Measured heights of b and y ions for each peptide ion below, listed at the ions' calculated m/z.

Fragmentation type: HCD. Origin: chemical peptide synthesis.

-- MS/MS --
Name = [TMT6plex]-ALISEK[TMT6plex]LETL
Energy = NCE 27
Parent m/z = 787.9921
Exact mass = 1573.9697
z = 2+
233.150[1%] (y2),
301.207[16%] (b1),
414.291[23%] (b2),
527.375[25%] (b3),
550.858[16%] (b6(2+)),
607.400[22%] (b7(2+)),
614.407[4%] (b4),
671.921[100%] (b8(2+)),
722.445[54%] (b9(2+)),
743.450[10%] (b5),
832.534[11%] (y5),
961.577[3%] (y6),
1048.609[17%] (y7),
1161.693[11%] (y8),
1274.777[10%] (y9)

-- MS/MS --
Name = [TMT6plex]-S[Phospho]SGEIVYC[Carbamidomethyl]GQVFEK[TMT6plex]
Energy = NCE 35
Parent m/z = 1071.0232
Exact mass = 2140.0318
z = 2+
376.276[100%] (y1),
397.169[24%] (b1),
484.201[5%] (b2),
505.318[50%] (y2),
541.222[7%] (b3),
652.387[76%] (y3),
670.265[38%] (b4),
751.455[32%] (y4),
783.349[24%] (b5),
879.514[9%] (y5),
882.417[21%] (b6),
936.535[38%] (y6),
1045.480[7%] (b7),
1096.566[37%] (y7),
1259.629[50%] (y8),
1358.698[24%] (y9),
1390.591[3%] (b10),
1471.782[10%] (y10),
1489.660[3%] (b11),
1657.846[5%] (y12),
1744.878[4%] (y13)

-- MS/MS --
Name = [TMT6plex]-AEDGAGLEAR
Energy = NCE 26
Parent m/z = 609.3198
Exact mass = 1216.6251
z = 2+
175.119[19%] (y1),
246.156[94%] (y2),
301.207[4%] (b1),
430.250[13%] (b2),
545.277[85%] (b3),
602.298[4%] (b4),
673.363[100%] (y7),
730.357[11%] (b6),
788.390[14%] (y8),
843.441[10%] (b7),
917.432[4%] (y9),
972.484[81%] (b8),
1043.521[10%] (b9)

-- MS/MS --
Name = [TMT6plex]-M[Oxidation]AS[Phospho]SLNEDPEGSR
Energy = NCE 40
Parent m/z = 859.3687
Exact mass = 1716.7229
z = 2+
175.119[8%] (y1),
262.151[1%] (y2),
319.172[16%] (y3),
377.206[3%] (b1),
545.268[100%] (y5),
660.295[3%] (y6),
903.380[1%] (y8),
1103.496[2%] (y10)

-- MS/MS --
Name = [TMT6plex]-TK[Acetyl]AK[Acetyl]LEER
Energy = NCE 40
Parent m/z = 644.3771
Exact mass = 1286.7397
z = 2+
175.119[100%] (y1),
304.162[94%] (y2),
331.218[21%] (b1),
371.737[5%] (b4(2+)),
433.204[5%] (y3),
501.323[29%] (b2),
546.288[7%] (y4),
572.361[34%] (b3),
716.394[6%] (y5),
742.466[45%] (b4),
787.431[10%] (y6),
855.550[11%] (b5),
984.593[7%] (b6)

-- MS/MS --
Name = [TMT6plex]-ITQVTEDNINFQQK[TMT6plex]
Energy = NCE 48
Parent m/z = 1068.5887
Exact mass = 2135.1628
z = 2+
343.254[100%] (b1),
376.276[41%] (y1),
444.302[71%] (b2),
504.334[22%] (y2),
572.361[83%] (b3),
632.393[8%] (y3),
671.429[29%] (b4),
772.477[12%] (b5),
779.461[4%] (y4),
893.504[4%] (y5),
901.519[5%] (b6),
1016.546[16%] (b7),
1130.589[10%] (b8)

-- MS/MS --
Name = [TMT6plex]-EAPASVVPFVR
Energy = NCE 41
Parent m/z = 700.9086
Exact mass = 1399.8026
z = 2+
175.119[60%] (y1),
274.187[7%] (y2),
309.192[5%] (y5(2+)),
359.213[100%] (b1),
421.256[2%] (y3),
430.250[53%] (b2),
518.309[40%] (y4),
527.303[6%] (b3),
598.340[20%] (b4),
617.377[10%] (y5),
685.372[68%] (b5),
716.445[6%] (y6),
784.440[41%] (b6),
803.477[8%] (y7),
874.515[9%] (y8),
883.509[23%] (b7),
971.567[42%] (y9),
1042.604[33%] (y10),
1127.630[1%] (b9)

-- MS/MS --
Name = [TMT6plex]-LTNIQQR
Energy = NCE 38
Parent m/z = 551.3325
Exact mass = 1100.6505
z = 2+
175.119[100%] (y1),
303.178[13%] (y2),
343.254[40%] (b1),
431.236[11%] (y3),
444.302[18%] (b2),
544.320[9%] (y4),
558.345[97%] (b3),
658.363[13%] (y5),
671.429[61%] (b4),
759.411[58%] (y6),
799.488[45%] (b5),
927.546[22%] (b6)

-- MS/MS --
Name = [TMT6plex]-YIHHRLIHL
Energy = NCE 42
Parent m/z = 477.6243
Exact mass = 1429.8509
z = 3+
132.102[14%] (y1),
269.161[24%] (y2),
382.245[8%] (y3),
390.721[10%] (b4(2+)),
393.234[71%] (b1),
463.278[4%] (y7(2+)),
468.772[100%] (b5(2+)),
506.318[59%] (b2),
525.314[27%] (b6(2+)),
581.856[13%] (b7(2+)),
643.377[49%] (b3),
651.430[4%] (y5),
780.435[11%] (b4),
788.489[6%] (y6),
925.548[5%] (y7)